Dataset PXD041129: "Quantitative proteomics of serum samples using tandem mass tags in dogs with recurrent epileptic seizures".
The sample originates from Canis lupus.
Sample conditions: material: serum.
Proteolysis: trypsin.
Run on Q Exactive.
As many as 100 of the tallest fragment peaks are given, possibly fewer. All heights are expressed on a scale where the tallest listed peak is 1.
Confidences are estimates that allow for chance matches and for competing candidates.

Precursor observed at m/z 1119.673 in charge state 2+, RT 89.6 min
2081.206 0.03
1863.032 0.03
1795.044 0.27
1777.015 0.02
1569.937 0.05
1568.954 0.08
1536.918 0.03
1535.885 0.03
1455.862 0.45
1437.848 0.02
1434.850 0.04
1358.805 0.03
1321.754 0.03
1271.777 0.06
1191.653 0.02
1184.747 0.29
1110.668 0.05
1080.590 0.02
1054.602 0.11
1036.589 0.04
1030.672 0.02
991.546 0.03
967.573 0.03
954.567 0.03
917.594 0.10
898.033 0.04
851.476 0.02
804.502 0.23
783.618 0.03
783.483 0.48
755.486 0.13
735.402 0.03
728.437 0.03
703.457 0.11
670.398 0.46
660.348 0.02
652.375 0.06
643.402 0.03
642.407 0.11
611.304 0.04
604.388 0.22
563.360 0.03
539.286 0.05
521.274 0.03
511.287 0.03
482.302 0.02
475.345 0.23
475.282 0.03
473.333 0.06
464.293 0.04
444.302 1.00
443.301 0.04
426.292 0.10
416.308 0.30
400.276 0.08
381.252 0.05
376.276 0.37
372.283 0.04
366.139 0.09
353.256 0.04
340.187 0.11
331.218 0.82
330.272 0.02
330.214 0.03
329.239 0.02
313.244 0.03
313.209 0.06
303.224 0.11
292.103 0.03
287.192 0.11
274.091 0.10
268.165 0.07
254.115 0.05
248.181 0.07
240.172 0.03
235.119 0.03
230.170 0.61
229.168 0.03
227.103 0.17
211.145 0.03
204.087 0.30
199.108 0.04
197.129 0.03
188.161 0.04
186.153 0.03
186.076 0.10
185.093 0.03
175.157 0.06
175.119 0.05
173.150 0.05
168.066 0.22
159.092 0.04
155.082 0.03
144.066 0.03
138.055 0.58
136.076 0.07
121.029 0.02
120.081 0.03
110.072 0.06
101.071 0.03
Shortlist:
1) (tmt)-TIPELPSSPGLITVEVK(tmt) (99%)
PTMs: a TMT 6/10/11-plex tag on the N-terminus and a TMT 6/10/11-plex tag on K17
Theoretical neutral mass: 2237.3288 Da
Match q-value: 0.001
Precursor neutral mass: 2237.331 Da
Specificity: one end was not made by the enzyme
Order not shown by the fragments: P3-E4, P9-G10
Matched peaks: PG internal 155.082 | PS internal 185.093 | PE-28 internal 199.108 | IP internal 211.145 | PE internal 227.103 | cleaved tag 230.170 | PGL internal 268.165 | a1 303.224 | b1 331.218 | IPE internal 340.187 | y1 376.276 | PGLI internal 381.252 | a2 416.308 | b2-18 426.292 | b2 444.302 | y2 475.345 | PSSPGL internal 539.286 | y3 604.388 | PELPSS internal 611.304 | a4 642.407 | b4 670.398 | y4 703.457 | y12^2 728.437 | a5 755.486 | b5 783.483 | y5 804.502 | y15^2 898.033 | y6 917.594 | y16^2 954.567 | b7 967.573 | y7 1030.672 | b8-18 1036.589 | b8 1054.602 | parent-18^2 1110.668 | y9 1184.747 | y10 1271.777 | b11 1321.754 | y11 1358.805 | b12 1434.850 | y12-18 1437.848 | y12 1455.862 | b13 1535.885 | y13 1568.954 | y15 1795.044